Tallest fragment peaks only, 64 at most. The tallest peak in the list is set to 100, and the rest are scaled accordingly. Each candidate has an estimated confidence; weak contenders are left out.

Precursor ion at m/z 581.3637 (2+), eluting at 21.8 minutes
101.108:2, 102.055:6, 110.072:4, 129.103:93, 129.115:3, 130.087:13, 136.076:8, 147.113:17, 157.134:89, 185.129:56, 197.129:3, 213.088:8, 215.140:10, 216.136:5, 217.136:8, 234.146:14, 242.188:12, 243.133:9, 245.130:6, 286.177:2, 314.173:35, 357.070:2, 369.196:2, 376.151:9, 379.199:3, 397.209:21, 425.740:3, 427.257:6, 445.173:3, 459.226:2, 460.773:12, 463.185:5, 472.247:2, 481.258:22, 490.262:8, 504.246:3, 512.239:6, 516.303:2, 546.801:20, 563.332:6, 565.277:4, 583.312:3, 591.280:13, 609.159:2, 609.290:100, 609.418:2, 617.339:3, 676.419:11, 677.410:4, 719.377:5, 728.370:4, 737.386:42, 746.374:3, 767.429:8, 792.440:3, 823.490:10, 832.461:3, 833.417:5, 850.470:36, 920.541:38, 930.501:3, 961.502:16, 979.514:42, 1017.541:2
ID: LKPFIYRPK (strong, 90%)
Modifications: none
Formula: C58H92N14O11
Monoisotopic mass: 1160.7070 Da
Mass error: +5.0 ppm
Explained intensity: 25%
Bond coverage: 5 of 8
Organism: Saccharomyces cerevisiae
Order not shown by the fragments: L1-K2, Y6-P8
Identified fragments:
101.108:2 (imm K), 102.055:6 (?), 110.072:4 (?), 129.103:93 (y1-H2O), 129.115:3 (imm R), 130.087:13 (y1-NH3), 136.076:8 (imm Y), 147.113:17 (y1), 157.134:89 (?), 185.129:56 (?), 197.129:3 (?), 213.088:8 (?), 215.140:10 (?), 216.136:5 (?), 217.136:8 (?), 234.146:14 (?), 242.188:12 (b2), 243.133:9 (?), 245.130:6 (?), 286.177:2 (?), 314.173:35 (?), 357.070:2 (?), 369.196:2 (?), 376.151:9 (?), 379.199:3 (?), 397.209:21 (?), 425.740:3 (?), 427.257:6 (?), 445.173:3 (?), 459.226:2 (?), 460.773:12 (y7 2+), 463.185:5 (?), 472.247:2 (?), 481.258:22 (?), 490.262:8 (?), 504.246:3 (?), 512.239:6 (?), 516.303:2 (y8-NH3 2+), 546.801:20 (?), 563.332:6 (y4), 565.277:4 (?), 583.312:3 (?), 591.280:13 (?), 609.159:2 (?), 609.290:100 (?), 609.418:2 (?), 617.339:3 (?), 676.419:11 (y5), 677.410:4 (?), 719.377:5 (?), 728.370:4 (?), 737.386:42 (?), 746.374:3 (?), 767.429:8 (?), 792.440:3 (?), 823.490:10 (y6), 832.461:3 (?), 833.417:5 (?), 850.470:36 (?), 920.541:38 (y7), 930.501:3 (?), 961.502:16 (?), 979.514:42 (?), 1017.541:2 (?)

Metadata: Sample organism: Saccharomyces cerevisiae. The sample: material: mitochondria; genotype: wild type; method: Orbitrap Exploris 480, DDA positive mode. Proteolytic enzyme: trypsin. Dissociation method: HCD.